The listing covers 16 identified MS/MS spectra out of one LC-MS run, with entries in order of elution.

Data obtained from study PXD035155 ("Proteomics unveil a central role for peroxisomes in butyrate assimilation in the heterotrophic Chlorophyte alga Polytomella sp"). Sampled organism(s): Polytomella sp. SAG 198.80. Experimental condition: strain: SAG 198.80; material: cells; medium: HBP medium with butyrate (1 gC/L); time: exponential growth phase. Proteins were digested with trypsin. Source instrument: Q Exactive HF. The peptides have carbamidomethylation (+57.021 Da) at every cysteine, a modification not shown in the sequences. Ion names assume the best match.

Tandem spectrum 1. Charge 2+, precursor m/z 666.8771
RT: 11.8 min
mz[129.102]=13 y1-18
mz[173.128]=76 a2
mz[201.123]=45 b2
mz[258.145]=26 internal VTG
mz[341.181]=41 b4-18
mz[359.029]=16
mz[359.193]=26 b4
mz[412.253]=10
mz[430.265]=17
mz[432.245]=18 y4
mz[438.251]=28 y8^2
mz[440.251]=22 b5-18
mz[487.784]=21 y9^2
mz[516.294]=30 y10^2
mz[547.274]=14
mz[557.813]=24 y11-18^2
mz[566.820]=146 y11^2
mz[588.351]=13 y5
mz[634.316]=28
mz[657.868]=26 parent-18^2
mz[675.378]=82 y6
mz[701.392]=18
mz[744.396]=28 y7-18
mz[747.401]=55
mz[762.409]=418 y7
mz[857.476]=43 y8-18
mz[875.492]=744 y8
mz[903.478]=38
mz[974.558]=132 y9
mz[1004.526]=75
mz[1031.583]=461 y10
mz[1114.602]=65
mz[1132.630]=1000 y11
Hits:
#1 TVTGVLSSRPTSK - near certain

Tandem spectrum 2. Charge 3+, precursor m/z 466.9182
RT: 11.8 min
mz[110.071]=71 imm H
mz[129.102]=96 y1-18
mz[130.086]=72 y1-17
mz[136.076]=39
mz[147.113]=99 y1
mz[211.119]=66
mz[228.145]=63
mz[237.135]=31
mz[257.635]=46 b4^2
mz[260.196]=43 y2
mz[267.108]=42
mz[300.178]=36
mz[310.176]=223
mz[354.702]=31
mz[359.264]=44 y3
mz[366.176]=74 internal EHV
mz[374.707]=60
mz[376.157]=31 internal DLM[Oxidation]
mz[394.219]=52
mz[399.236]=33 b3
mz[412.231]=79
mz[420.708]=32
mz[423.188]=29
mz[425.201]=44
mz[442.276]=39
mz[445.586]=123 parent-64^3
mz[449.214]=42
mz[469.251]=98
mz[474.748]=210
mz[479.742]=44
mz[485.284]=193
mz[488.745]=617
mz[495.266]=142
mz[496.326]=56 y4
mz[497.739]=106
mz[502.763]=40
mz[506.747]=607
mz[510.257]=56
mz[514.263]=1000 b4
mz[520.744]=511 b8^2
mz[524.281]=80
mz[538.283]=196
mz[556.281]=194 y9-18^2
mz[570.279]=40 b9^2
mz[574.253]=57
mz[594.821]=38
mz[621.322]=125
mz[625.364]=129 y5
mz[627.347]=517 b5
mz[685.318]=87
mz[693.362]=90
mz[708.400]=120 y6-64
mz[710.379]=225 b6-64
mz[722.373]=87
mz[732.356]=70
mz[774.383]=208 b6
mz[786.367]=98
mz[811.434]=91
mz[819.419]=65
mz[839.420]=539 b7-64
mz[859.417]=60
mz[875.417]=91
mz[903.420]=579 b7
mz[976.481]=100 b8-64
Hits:
#1 IREDLM[Oxidation]EHVIK - near certain
Likely also present: ARPSTPTM[Oxidation]LDYK, 3+, precursor 465.90. Ions: b2 228.145, y2 310.176, b4 412.231, y3 425.201, y5 685.318, y6 786.367

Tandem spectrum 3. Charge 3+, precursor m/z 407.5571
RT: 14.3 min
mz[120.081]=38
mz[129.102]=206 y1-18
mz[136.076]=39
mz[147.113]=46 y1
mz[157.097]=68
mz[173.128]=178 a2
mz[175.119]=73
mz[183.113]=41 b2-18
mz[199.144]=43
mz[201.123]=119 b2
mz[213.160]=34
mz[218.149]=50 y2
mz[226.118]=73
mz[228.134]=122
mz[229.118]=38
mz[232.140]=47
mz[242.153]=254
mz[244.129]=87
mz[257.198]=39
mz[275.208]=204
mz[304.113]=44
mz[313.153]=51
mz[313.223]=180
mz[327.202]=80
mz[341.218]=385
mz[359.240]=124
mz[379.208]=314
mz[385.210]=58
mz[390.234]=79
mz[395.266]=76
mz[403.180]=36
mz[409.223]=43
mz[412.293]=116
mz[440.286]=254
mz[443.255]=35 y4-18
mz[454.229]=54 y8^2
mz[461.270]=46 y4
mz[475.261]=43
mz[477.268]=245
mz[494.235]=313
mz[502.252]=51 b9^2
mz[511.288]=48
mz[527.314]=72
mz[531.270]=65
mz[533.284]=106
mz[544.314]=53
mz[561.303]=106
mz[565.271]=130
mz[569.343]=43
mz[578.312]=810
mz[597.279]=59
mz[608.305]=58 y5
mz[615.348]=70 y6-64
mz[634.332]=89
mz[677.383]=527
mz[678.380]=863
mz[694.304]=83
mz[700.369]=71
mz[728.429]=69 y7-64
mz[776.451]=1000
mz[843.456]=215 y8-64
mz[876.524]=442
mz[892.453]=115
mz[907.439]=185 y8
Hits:
#1 TVIDLAM[Oxidation]KDAK - very likely

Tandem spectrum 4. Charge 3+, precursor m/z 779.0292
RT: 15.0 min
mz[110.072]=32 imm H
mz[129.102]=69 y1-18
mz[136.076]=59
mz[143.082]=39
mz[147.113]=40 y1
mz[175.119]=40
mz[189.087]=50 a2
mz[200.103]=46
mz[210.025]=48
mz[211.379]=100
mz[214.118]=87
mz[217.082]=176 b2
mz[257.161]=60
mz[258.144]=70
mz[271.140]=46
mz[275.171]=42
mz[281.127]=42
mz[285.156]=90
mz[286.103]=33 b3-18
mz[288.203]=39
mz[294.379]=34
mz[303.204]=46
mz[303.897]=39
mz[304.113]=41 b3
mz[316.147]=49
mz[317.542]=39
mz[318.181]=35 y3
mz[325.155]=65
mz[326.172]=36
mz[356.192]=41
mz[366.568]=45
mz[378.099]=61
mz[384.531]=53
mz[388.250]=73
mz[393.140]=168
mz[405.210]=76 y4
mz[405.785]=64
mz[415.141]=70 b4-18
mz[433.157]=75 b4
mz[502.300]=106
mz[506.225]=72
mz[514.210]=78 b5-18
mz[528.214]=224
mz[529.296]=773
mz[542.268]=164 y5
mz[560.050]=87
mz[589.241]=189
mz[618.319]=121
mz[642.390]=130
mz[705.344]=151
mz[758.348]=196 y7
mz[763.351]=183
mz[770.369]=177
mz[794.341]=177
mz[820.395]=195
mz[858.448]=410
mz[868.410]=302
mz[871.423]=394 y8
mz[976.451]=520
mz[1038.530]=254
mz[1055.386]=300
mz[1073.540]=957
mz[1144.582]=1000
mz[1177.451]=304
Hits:
#1 TDSEVTVDM[Oxidation]DKNILTDHSNGK - very likely
Likely also present: AAAAQASQTDLPEVGK, 2+, precursor 778.90. Ions: b2 143.082, b3 214.118, b4 285.156, y3 303.204, y5 529.296, y11 1144.582

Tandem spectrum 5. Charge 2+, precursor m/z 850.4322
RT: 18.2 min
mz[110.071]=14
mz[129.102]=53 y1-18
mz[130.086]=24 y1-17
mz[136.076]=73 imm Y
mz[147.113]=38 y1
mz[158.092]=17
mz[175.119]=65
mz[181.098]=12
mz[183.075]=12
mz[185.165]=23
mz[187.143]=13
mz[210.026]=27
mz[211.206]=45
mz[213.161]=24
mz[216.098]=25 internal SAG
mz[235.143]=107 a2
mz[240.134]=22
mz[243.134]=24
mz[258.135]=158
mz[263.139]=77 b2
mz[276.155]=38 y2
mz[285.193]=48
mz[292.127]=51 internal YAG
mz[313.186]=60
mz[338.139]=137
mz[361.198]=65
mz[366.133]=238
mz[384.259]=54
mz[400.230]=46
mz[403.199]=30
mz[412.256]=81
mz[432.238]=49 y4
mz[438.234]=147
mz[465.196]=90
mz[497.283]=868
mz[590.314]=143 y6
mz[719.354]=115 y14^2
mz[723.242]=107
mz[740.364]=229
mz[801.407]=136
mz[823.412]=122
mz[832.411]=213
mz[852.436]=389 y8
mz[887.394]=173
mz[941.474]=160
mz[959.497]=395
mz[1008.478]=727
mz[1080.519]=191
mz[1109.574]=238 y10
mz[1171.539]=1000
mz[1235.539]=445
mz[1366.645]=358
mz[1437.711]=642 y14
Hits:
#1 VYAGEAEKYVSAGVEK - very likely

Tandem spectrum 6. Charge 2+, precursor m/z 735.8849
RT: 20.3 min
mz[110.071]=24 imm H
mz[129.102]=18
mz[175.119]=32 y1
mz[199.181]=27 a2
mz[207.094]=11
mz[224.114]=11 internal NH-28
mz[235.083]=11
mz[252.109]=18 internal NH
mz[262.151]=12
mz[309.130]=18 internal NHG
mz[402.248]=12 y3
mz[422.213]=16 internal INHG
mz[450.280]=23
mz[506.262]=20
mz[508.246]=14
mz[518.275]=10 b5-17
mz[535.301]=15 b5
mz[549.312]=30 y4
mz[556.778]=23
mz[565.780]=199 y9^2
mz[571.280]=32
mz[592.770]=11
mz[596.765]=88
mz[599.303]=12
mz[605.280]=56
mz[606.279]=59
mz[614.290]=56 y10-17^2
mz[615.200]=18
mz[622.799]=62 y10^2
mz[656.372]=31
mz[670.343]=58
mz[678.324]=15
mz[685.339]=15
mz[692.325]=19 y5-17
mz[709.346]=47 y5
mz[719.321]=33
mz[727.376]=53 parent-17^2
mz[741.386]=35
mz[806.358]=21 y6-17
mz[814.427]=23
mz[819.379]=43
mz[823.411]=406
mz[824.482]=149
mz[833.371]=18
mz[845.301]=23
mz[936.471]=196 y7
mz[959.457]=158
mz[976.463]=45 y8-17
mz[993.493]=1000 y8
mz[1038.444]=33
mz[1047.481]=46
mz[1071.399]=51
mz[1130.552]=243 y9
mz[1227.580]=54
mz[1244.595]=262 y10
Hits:
#1 IINHGINCFINR - near certain

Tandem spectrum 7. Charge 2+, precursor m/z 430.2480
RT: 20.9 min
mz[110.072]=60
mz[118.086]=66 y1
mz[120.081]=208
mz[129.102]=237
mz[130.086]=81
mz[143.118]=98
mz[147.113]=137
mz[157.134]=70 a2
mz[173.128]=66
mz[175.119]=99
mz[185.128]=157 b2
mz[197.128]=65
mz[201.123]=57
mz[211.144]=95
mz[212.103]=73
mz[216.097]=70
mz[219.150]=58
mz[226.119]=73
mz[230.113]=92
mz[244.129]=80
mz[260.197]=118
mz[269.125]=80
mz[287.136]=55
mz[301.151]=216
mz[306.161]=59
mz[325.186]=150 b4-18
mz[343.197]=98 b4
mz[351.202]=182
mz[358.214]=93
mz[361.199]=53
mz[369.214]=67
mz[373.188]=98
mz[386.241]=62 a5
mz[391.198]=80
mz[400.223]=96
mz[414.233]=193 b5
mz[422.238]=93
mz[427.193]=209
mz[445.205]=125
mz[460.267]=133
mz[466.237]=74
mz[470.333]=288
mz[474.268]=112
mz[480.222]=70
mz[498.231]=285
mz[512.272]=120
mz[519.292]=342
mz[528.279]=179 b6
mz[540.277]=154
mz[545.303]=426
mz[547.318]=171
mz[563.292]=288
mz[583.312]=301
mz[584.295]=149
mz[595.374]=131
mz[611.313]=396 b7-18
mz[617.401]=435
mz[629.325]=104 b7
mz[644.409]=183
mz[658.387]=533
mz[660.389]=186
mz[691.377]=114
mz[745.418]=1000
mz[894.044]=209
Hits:
#1 IASAANTIV - very likely

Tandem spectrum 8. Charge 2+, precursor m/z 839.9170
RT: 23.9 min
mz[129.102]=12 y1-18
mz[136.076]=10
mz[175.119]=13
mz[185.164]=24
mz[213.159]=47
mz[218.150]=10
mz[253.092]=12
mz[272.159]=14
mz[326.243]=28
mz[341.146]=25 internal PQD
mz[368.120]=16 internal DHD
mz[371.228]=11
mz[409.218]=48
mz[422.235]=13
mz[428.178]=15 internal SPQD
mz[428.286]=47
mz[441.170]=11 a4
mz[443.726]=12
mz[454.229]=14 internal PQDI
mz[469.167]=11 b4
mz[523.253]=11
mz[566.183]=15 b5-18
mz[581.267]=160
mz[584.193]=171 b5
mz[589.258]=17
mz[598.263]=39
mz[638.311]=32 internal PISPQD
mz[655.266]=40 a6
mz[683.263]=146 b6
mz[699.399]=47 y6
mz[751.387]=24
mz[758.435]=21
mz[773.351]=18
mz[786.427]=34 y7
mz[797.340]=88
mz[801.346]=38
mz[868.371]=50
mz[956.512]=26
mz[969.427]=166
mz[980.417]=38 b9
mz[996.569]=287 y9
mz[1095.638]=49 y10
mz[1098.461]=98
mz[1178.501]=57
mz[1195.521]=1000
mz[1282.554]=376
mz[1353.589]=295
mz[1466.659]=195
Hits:
#1 SEDHDVPISPQDIVK - very likely

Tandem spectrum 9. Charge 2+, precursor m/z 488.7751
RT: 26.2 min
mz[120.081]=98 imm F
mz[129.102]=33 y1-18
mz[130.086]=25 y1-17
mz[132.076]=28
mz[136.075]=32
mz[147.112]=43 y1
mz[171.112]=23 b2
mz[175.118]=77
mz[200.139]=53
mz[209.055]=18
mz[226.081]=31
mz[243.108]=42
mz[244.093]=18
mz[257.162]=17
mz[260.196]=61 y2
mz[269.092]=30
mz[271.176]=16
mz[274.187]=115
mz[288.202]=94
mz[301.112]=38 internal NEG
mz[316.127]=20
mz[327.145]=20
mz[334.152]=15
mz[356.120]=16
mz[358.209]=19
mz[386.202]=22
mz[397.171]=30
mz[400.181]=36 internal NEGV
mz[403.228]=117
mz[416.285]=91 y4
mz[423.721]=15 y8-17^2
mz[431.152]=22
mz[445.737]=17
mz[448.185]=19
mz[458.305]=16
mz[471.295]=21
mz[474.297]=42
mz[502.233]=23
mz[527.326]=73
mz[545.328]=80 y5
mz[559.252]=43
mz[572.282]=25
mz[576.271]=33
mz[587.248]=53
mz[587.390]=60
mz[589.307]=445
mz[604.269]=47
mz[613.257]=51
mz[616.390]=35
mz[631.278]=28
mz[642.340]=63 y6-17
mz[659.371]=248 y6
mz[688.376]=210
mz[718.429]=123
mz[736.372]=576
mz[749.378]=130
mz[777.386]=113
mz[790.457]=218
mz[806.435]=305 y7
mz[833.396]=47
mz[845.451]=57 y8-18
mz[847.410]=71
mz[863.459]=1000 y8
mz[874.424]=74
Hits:
#1 LGFNEGVLK - near certain

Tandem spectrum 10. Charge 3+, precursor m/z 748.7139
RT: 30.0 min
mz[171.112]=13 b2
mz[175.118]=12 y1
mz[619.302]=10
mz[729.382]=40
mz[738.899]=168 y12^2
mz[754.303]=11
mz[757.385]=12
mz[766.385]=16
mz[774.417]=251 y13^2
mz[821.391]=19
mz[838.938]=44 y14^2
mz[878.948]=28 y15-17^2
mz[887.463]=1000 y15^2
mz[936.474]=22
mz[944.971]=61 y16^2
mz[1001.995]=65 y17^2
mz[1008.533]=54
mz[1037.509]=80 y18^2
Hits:
#1 VAANDPEAPTNRPAIFLYER - very likely

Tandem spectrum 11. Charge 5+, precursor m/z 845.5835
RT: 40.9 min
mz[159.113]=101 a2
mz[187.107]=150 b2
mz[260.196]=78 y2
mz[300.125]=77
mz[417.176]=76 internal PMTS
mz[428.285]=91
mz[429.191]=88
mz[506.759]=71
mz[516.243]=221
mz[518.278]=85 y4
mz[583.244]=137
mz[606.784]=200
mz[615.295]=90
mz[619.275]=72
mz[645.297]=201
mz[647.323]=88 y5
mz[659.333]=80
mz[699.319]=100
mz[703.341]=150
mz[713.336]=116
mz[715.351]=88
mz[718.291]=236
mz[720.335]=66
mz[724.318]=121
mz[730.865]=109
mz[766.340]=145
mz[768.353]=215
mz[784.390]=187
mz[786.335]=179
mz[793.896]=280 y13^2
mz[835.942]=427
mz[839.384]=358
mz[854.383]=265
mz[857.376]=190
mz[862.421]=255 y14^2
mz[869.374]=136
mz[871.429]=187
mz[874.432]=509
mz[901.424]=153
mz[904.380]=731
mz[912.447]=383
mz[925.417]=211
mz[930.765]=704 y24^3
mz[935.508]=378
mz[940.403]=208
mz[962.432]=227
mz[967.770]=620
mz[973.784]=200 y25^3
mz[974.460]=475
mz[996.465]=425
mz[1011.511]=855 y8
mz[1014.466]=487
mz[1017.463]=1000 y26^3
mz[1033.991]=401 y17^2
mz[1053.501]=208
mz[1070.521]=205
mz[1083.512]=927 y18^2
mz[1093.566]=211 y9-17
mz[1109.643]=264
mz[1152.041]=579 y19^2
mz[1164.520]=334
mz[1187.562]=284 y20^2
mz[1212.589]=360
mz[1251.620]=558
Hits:
#1 SVMPMTSPSANAMETEADAHVEDVHNFNTVHNIEEELK - very likely

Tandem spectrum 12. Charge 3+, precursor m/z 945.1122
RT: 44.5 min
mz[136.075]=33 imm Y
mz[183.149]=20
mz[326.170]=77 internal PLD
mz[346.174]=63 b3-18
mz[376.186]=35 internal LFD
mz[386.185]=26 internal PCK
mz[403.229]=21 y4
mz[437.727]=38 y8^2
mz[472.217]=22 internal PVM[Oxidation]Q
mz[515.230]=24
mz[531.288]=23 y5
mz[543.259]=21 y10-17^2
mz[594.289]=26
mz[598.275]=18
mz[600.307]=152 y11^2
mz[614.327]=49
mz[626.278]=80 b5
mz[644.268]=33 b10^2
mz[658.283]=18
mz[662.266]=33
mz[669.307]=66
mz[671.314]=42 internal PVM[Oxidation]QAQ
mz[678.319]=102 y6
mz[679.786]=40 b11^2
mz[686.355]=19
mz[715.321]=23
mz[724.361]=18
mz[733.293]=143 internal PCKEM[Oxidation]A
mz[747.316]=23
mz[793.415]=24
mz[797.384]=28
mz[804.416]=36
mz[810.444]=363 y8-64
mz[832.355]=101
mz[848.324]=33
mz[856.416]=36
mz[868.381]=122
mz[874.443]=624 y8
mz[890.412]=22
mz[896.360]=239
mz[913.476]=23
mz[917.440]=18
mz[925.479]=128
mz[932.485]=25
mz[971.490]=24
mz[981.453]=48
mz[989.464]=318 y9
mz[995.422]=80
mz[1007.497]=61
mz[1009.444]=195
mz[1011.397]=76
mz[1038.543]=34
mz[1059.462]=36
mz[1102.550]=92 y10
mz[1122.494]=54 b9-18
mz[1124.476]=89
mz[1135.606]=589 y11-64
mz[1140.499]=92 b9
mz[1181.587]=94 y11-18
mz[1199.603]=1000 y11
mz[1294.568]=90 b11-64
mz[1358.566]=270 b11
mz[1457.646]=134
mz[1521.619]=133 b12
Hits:
#1 YSLFDPCKEM[Oxidation]AYIPLDPVM[Oxidation]QAQGK - near certain

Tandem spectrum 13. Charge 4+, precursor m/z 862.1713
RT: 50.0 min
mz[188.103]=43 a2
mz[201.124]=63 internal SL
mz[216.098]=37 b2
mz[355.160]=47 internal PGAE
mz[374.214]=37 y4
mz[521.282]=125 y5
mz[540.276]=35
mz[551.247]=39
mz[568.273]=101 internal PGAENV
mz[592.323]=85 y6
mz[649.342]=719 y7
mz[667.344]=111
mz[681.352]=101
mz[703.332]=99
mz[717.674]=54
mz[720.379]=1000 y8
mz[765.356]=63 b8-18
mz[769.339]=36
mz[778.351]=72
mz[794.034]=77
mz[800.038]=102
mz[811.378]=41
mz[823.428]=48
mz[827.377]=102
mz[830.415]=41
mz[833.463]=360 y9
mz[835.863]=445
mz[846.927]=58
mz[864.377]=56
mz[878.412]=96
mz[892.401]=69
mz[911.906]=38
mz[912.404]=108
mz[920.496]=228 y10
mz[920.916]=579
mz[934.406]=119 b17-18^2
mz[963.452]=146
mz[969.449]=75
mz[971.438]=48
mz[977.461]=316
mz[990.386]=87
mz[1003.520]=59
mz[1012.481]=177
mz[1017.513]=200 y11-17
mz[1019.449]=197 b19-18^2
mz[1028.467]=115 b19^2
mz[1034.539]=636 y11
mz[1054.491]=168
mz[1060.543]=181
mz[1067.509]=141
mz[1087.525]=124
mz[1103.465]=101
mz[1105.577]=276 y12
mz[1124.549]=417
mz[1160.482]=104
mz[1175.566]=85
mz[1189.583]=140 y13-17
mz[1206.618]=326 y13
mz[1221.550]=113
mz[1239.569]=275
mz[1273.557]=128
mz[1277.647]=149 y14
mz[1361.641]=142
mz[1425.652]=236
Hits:
#1 NTPGAENVIFSTHCQNDLGLATANSLAGAFAGAR - very likely

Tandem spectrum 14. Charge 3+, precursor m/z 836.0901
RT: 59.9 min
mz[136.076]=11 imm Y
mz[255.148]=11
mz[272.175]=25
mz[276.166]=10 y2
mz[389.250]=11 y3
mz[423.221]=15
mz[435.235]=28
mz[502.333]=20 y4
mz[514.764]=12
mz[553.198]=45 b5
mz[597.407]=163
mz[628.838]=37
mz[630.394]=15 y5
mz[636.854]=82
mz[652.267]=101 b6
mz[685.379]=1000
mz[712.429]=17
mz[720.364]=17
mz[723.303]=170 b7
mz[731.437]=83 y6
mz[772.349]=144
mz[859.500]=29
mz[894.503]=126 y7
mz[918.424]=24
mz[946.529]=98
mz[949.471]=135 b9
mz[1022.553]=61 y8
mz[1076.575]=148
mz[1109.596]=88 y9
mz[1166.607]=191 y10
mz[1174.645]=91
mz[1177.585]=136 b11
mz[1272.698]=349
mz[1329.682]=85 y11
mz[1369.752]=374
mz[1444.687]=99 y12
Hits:
#1 [Acetyl]-SGDHNVALILDYGSQYTQLITR - near certain

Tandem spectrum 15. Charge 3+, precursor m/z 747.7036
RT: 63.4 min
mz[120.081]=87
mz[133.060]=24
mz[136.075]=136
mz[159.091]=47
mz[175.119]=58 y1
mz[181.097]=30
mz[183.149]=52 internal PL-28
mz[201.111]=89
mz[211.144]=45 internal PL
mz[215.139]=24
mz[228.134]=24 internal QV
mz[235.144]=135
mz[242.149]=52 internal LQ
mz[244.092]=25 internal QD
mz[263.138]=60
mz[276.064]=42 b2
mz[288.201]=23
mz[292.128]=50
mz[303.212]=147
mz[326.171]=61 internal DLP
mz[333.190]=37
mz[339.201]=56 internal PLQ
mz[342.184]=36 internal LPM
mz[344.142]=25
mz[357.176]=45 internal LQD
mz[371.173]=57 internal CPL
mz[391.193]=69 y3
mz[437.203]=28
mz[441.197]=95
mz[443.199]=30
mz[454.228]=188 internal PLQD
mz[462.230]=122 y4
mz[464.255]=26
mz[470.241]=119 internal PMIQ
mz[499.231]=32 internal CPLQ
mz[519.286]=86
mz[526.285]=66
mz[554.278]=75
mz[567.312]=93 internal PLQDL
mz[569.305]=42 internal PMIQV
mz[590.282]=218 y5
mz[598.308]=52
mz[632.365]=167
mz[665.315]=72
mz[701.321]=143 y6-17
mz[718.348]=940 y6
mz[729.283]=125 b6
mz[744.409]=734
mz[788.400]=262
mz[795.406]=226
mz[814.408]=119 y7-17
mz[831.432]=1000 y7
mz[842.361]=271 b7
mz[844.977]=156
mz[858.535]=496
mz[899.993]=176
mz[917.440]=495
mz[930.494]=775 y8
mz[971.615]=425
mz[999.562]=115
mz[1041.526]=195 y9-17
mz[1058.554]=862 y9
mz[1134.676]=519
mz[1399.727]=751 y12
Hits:
#1 DCPLQDLPMIQVLQQASER - near certain

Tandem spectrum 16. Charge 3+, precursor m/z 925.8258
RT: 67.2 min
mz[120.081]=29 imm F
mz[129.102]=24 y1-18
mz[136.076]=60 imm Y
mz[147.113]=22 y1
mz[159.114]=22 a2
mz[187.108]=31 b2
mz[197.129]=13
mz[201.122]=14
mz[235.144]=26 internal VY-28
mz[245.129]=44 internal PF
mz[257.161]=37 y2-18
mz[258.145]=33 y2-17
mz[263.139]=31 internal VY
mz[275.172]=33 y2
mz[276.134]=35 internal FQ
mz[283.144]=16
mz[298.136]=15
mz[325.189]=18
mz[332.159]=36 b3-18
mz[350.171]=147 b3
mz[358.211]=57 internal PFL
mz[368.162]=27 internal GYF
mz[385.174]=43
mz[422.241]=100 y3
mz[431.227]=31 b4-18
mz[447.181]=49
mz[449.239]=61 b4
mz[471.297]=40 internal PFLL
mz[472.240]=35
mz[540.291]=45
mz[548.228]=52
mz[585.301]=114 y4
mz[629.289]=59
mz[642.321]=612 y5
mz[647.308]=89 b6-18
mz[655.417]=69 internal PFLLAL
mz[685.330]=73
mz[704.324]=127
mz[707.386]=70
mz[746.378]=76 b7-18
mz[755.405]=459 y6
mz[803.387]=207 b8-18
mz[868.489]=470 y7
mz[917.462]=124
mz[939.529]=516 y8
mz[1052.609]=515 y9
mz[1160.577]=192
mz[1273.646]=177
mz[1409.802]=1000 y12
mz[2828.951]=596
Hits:
#1 SVYVSEVGVSSGNTPFLLALLGYFQK - near certain